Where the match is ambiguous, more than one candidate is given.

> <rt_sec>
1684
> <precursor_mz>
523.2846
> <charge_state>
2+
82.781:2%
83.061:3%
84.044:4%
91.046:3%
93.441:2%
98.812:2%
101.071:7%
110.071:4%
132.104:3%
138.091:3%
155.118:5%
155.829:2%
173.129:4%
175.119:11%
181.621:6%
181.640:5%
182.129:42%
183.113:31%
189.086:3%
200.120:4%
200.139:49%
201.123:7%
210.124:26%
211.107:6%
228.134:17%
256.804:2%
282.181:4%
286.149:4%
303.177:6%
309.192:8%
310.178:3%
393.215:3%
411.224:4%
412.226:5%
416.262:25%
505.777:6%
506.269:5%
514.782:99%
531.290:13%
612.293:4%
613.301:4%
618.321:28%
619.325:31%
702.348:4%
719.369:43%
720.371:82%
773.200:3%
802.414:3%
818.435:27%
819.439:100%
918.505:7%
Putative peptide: QVVTSDLQR, probability 0.99
Theoretical neutral mass: 1044.5564 Da
Intensity explained: 43%
Cleavages seen: 7 of 8
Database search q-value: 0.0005
Observed mass: 1044.555 Da
Fragment matches:
- 175.12: y1 +R
- 303.18: y2 +Q
- 416.26: y3 +L
- 531.29: y4 +D
- 618.32: y5 +S
- 719.37: y6 +T
- 818.44: y7 +V
- 228.13: b2 +QV
- 286.15: y2-NH3
- 702.35: y6-NH3
- 210.12: b2-H2O
- 211.11: b2-NH3
- 309.19: b3-H2O
- 310.18: b3-NH3
- 411.22: b4-NH3
- 612.29: b6-H2O
- 101.07: a1
- 200.14: a2
- 173.13: internal VT-CO
- 183.11: internal VT-H2O
- 189.09: internal TS
- 201.12: internal VT
- 84.04: imm(Q-NH3)

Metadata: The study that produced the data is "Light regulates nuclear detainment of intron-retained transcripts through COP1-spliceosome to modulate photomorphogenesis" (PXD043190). Biological source: Arabidopsis thaliana. Protease for the digest: trypsin. Spectra were acquired by HCD fragmentation; the instrument was Orbitrap Fusion.